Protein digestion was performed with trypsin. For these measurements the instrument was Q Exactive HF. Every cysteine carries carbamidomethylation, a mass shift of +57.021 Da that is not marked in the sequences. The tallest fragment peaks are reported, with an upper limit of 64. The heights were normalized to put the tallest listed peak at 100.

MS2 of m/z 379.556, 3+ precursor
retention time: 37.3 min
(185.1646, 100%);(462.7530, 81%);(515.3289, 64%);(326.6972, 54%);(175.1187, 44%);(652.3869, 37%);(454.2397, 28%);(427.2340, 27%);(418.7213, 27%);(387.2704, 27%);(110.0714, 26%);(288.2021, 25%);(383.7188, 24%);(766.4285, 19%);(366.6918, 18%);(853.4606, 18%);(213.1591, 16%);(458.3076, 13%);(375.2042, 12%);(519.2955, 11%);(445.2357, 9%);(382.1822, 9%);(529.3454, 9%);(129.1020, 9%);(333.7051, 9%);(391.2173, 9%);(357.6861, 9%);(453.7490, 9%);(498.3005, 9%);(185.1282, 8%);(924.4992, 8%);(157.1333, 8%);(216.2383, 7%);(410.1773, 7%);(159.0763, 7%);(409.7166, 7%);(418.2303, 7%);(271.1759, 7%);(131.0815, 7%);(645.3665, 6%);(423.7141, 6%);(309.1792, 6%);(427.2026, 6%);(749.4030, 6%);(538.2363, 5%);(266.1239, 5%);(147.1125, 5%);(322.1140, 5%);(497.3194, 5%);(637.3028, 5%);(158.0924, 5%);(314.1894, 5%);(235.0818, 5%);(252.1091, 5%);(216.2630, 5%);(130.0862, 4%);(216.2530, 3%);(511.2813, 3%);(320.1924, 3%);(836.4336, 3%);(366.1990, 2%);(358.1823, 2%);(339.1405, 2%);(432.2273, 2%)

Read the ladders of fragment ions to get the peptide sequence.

The precursor at m/z 379.556 with charge 3+ has a neutral mass of 1135.646 Da.

Stepping through the y ions from the C-terminus, beginning from water plus a proton (19.018):
y1 175.1187: +156.1009 = R
y2 288.2021: +113.0834 = L/I
y3 387.2704: +99.0683 = V
y4 515.3289: +128.0585 = Q
y5 652.3869: +137.0580 = H
y6 766.4285: +114.0416 = N
y7 853.4606: +87.0321 = S
y8 924.4992: +71.0386 = A
Intact peptide (MH+) less the final y ion: 212.15 = tentatively L/I + V, order unknown

These steps get as far as (212.15 Da)ASNHQVLR, leaving the gaps open. Any L could be I.

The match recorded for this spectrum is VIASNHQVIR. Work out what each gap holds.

VI weighs 212.152, for the gap of 212.15.
The whole peptide comes to 1135.646 Da, against 1135.646 measured.

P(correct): 99%
Peak annotations: [(110.0714, "imm. H"), (131.0815, "int. AS-CO"), (157.1333, "int. IA-CO"), (158.0924, "y_1-NH3"), (159.0763, "int. AS"), (175.1187, "y_1"), (185.1282, "int. IA"), (185.1646, "a_2"), (213.1591, "b_2"), (252.1091, "int. NH"), (266.1239, "int. HQ"), (271.1759, "y_2-NH3"), (288.2021, "y_2"), (326.6972, "y_5^2+"), (339.1405, "int. SNH"), (366.6918, "b_7-H2O^2+"), (375.2042, "y_6-NH3^2+"), (383.7188, "y_6^2+"), (387.2704, "y_3"), (410.1773, "int. ASNH"), (418.2303, "y_7-H2O^2+"), (418.7213, "y_7-NH3^2+"), (427.2340, "y_7^2+"), (453.7490, "y_8-H2O^2+"), (454.2397, "y_8-NH3^2+"), (462.7530, "y_8^2+"), (497.3194, "y_4-H2O"), (498.3005, "y_4-NH3"), (515.3289, "y_4"), (519.2955, "y_9^2+"), (652.3869, "y_5"), (749.4030, "y_6-NH3"), (766.4285, "y_6"), (836.4336, "y_7-NH3"), (853.4606, "y_7"), (924.4992, "y_8")]